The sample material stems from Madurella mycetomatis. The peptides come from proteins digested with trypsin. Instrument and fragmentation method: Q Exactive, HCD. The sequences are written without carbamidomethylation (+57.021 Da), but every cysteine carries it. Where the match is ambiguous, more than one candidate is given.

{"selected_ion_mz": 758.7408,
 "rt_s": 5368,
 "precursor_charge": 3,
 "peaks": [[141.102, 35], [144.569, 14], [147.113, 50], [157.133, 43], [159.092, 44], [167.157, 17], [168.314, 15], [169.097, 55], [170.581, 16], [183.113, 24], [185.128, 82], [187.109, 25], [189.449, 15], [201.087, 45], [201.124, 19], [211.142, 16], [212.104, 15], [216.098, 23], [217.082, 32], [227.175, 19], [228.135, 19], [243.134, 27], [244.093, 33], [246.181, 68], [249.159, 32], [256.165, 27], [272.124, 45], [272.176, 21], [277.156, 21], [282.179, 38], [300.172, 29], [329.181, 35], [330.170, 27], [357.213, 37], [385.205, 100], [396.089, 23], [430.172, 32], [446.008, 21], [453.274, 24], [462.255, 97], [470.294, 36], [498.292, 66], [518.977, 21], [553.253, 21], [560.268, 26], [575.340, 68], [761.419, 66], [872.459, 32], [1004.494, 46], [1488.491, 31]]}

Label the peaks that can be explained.
b4: 385.205
y4: 462.255
b2: 185.128
y2: 246.181
y5: 575.340
b5: 498.292
y6: 761.419
int PA: 169.097
y1: 147.113
int AAE: 272.124
int AE: 201.087
imm(W): 159.092
a2: 157.133
int PAL: 282.179
y3-H2O: 357.213
a5: 470.294
int PA-CO: 141.102
int LNT: 329.181
int DQ: 244.093
int SE: 217.082
int LY-CO: 249.159
int DQW: 430.172
int WL: 300.172
int EI: 243.134
b3: 256.165
int PALYD: 560.268
int LS-H2O: 183.113
int NT: 216.098
int WL-CO: 272.176
int LY: 277.156
int LS: 201.124
int LN: 228.135
int IL: 227.175

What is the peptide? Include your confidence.
IAAEILNTPALYDQWLSEVK
Match probability: 0.99

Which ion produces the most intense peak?
m/z 385.205 corresponds to b4, i.e. the first 4 residues (IAAE), charge 1+.

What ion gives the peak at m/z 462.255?
The signal at m/z 462.255 corresponds to y4, namely the last 4 residues (SEVK), charge 1+.